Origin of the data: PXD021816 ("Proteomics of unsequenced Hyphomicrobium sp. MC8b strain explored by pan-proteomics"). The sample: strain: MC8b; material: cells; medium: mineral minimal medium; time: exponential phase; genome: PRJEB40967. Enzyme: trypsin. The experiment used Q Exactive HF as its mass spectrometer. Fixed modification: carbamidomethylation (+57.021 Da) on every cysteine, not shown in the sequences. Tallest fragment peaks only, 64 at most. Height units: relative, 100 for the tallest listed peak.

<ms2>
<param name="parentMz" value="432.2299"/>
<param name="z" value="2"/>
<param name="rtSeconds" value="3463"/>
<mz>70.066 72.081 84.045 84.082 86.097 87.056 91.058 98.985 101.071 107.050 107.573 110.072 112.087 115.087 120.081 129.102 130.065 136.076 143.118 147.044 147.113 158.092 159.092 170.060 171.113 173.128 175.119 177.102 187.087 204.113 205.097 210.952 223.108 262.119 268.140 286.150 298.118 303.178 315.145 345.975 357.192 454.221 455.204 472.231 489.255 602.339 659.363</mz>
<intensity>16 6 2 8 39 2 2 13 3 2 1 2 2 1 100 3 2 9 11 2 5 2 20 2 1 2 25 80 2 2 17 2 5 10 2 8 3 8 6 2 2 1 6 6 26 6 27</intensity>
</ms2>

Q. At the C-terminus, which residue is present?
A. Arginine (R)

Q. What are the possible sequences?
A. GFGLWQR (prob. 99%)

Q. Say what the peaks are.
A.
84.045 imm(Q-NH3)
86.097 imm(L/I)
101.071 imm(Q)
112.087 imm(R-NH3)
120.081 imm(F)
143.118 int. GL-CO
158.092 y1-NH3
159.092 imm(W)
171.113 int. GL
175.119 y1
177.102 a2
187.087 b2-H2O
205.097 b2
262.119 b3
286.150 y2-NH3
303.178 y2
315.145 int. WQ
357.192 b4-H2O
472.231 y3-NH3
489.255 y3
602.339 y4
659.363 y5

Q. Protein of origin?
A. Glucans biosynthesis protein (SAMN04488557_3724, A0A1I7NV53, Hyphomicrobium facile), residues 361 to 367; number of other genes with the same peptide: 1.

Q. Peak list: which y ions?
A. y1, y2, y3, y4 and y5.